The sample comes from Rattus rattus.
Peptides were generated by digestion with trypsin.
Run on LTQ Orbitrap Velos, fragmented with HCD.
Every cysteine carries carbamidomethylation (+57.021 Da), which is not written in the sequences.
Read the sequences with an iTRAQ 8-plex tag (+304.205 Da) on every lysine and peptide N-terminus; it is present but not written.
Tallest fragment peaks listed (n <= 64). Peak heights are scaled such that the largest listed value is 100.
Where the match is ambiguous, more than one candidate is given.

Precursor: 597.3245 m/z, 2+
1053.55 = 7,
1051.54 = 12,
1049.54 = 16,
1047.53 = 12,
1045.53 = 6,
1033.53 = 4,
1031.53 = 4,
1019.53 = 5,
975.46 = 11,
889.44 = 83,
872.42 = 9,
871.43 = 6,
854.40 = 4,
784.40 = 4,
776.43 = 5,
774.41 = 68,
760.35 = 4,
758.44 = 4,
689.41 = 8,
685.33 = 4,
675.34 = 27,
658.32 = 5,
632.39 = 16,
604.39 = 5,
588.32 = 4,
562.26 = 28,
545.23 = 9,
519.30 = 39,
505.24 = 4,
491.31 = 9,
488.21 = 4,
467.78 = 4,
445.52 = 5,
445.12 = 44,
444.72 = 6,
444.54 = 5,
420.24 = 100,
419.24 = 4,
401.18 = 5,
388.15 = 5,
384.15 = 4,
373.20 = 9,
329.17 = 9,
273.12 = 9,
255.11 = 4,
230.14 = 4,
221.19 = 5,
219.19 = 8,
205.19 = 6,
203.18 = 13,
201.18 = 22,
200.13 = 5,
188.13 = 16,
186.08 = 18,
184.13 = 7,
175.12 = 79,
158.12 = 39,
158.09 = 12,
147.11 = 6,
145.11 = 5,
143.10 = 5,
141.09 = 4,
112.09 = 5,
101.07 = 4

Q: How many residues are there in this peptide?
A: Residues: 8.

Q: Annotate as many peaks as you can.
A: 420.24 (b1), 175.12 (y1), 774.41 (y7), 519.30 (b2), 562.26 (y5), 675.34 (y6), 632.39 (b3), 158.09 (y1-17), 545.23 (y5-17), 329.17 (y6-18(2+)), 273.12 (y2-17), 491.31 (a2), 689.41 (b4), 1019.53 (b7), 776.43 (b5), 112.09 (immonium R-17), 388.15 (internal GSQD), 604.39 (a3), 658.32 (y6-17), 401.18 (y3-17), 101.07 (immonium Q), 505.24 (y4), 488.21 (y4-17), 758.44 (b5-18), 588.32 (prec-18(2+))

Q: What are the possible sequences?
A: DVIGSQDR
Match confidence: 0.99